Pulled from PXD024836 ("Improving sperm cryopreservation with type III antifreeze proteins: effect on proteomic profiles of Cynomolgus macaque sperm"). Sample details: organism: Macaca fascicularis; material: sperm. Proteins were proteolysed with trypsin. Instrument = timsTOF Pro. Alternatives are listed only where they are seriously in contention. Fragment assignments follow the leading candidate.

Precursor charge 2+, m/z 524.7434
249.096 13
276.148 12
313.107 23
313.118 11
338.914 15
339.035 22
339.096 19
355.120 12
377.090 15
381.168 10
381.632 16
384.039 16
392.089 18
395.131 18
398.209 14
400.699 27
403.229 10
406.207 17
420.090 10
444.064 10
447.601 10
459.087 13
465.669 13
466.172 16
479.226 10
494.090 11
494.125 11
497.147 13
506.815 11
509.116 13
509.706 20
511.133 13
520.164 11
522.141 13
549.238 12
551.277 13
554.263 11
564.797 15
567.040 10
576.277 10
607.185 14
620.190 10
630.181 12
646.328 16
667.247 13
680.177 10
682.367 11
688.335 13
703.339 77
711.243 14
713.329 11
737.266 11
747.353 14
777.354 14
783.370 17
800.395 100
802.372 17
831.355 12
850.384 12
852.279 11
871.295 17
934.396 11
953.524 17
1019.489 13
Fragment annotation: y3 (403.229); y5 (646.328); y6 (703.339); y7 (800.395); y7++ (400.699); b2 (249.096); y7-NH3 (783.370)
Proposed peptide: (-17.03)-QHPGGWVER
Assignment confidence: probable, 90%
Lower-ranked matches: none
PTMs: cyclisation to pyroglutamate on the N-terminus | Elemental formula: C47H65N15O13 | Matched intensity: 25% | Cleavages seen: 4 of 8 | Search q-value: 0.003 | Measured neutral mass: 1047.472 Da